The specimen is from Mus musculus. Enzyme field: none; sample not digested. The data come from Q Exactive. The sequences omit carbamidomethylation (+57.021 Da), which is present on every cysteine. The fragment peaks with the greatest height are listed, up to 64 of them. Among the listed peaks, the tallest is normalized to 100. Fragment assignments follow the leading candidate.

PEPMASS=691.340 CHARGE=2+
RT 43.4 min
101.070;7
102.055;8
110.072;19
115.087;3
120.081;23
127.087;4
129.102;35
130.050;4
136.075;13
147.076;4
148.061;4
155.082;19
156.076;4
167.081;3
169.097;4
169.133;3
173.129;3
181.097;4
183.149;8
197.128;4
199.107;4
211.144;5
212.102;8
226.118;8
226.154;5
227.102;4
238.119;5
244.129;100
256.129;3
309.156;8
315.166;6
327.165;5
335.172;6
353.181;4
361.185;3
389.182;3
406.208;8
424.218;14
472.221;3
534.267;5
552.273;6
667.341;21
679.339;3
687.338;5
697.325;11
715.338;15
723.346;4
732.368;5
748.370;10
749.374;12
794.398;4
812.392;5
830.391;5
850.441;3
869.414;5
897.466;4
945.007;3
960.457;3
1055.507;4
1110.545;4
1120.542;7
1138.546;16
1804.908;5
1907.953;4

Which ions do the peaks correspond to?
244.129 [y3], 667.341 [y8], 155.082 [b2], 1138.546 [b13], 715.338 [b8], 424.218 [b5], 136.075 [imm(Y)], 697.325 [b8-18], 406.208 [b5-18], 309.156 [b4-18], 226.118 [y3-18], 1120.542 [b13-18], 315.166 [y4], 552.273 [b7], 830.391 [y9], 869.414 [b10], 238.119 [b3-18], 327.165 [b4], 812.392 [b9], 534.267 [b7-18], 169.097 [internal AP], 181.097 [internal PT-18], 353.181 [internal PGPT], 199.107 [internal PT], 147.076 [y2], 127.087 [a2], 1055.507 [y12], 389.182 [internal PGAY], 256.129 [b3]

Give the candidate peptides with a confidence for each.
GPTAPGAYPGPTAPGA
Certainty: 99%
Next best: nothing close

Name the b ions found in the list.
b2, b3, b4, b5, b7, b8, b9, b10 and b13.

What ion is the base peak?
m/z 244.129 is assigned as y3, that is, the last 3 residues (PGA), charge 1+.